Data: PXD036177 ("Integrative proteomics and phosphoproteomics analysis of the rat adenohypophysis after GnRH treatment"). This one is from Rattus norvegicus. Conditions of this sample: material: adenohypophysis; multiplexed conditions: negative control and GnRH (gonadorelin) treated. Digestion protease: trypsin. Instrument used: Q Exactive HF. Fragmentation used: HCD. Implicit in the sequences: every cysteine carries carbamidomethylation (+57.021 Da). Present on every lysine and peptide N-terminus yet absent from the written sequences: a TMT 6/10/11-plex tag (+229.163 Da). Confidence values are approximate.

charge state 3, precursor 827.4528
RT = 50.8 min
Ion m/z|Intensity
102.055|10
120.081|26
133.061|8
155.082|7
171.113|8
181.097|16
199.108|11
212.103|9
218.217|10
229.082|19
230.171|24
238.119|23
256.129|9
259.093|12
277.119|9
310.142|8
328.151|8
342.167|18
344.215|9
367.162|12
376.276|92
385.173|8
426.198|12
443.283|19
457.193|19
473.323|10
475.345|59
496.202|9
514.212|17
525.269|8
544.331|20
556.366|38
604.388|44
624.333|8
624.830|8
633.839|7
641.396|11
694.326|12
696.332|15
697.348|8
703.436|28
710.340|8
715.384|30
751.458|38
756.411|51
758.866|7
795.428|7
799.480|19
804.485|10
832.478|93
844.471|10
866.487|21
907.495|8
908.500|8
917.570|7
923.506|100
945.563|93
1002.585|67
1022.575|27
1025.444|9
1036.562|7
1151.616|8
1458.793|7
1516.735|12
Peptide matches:
  NVIFEIGPTEEVGDFEVK: very high, 99%
Mods: only the fixed ones; Molecular formula: C108[13C]8H180N22[15N]2O35; Monoisotopic mass: 2479.3252 Da; Share of listed intensity explained: 70%; Bond coverage: 15 of 17; Protein: IQ motif containing GTPase activating protein 1 (Iqgap1, A0A8I6AJK7); Residues: 1706-1723; Order not shown by the fragments: P8-E10
Peak annotations: {"imm(E)": 102.06, "imm(F)": 120.08, "int GP": 155.08, "int IG": 171.11, "int PT-H2O": 181.10, "int PT": 199.11, "tag ion": 230.17, "int GPT-H2O": 238.12, "int GPT": 256.13, "int EE": 259.09, "int FE": 277.12, "int PTE-H2O": 310.14, "int PTE": 328.15, "b1": 344.22, "y1": 376.28, "int GPTE": 385.17, "b2": 443.28, "int PTEE": 457.19, "y2": 475.35, "b3": 556.37, "y3": 604.39, "b4": 703.44, "y4": 751.46, "a5": 804.49, "b5": 832.48, "y5": 866.49, "a6": 917.57, "y6": 923.51, "b6": 945.56, "b7": 1002.59, "y7": 1022.58, "y8": 1151.62}